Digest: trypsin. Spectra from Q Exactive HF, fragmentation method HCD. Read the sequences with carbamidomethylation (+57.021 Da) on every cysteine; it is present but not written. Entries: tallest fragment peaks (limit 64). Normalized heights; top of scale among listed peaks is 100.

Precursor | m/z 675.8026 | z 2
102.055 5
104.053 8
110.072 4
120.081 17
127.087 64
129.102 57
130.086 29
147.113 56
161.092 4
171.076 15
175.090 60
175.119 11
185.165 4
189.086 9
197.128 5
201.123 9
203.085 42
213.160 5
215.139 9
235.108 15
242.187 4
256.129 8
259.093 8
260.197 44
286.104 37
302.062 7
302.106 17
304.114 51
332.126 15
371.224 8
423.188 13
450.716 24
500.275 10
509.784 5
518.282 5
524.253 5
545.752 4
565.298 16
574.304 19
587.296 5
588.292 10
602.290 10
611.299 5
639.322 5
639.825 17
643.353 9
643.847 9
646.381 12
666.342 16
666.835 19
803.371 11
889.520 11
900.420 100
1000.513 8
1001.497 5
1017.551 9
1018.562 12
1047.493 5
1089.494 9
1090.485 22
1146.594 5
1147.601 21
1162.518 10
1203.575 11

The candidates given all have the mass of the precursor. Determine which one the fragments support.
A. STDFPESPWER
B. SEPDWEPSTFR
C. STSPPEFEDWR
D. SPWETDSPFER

A, peptide STDFPESPWER. b and y ions matched: 10 for A, 1 for B, 3 for C and 1 for D.

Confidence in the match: firm
Interpreted peaks: E immonium = 102.055 | F immonium = 120.081 | a2 = 161.092 | b2-H2O = 171.076 | y1 = 175.119 | b2 = 189.086 | b3-H2O = 286.104 | b3 = 304.114 | y7^2+ = 450.716 | y8^2+ = 524.253 | y4 = 587.296 | y6 = 803.371 | y7 = 900.420 | y8 = 1047.493 | y9 = 1162.518